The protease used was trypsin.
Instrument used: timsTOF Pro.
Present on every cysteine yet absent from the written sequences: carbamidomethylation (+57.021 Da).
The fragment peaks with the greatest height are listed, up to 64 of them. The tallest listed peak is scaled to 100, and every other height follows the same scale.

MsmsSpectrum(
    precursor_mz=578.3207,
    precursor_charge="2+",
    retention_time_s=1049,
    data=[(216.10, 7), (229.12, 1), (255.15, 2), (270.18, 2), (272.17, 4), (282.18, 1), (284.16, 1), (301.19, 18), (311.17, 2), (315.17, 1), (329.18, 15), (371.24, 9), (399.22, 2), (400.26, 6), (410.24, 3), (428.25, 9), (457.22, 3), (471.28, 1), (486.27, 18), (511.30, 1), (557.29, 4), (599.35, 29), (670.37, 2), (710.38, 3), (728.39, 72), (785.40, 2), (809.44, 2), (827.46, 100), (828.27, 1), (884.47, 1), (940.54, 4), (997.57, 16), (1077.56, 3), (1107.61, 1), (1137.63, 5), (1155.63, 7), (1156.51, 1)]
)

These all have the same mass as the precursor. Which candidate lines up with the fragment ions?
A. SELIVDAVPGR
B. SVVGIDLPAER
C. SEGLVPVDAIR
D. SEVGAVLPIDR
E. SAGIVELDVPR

Selected: E, SAGIVELDVPR.

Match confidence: very high
Fragment ions: {"y(2)": 272.17, "y(3)": 371.24, "y(4)": 486.27, "y(5)": 599.35, "y(6)": 728.39, "y(7)": 827.46, "y(8)": 940.54, "y(9)": 997.57, "b(3)": 216.10, "b(4)": 329.18, "b(5)": 428.25, "b(6)": 557.29, "b(7)": 670.37, "b(8)": 785.40, "b(9)": 884.47, "y(2)-NH3": 255.15, "y(6)-H2O": 710.38, "y(7)-H2O": 809.44, "b(4)-H2O": 311.17, "b(5)-H2O": 410.24, "a(4)": 301.19, "a(5)": 400.26, "precursor": 1155.63, "internal VE": 229.12, "internal GIVE": 399.22}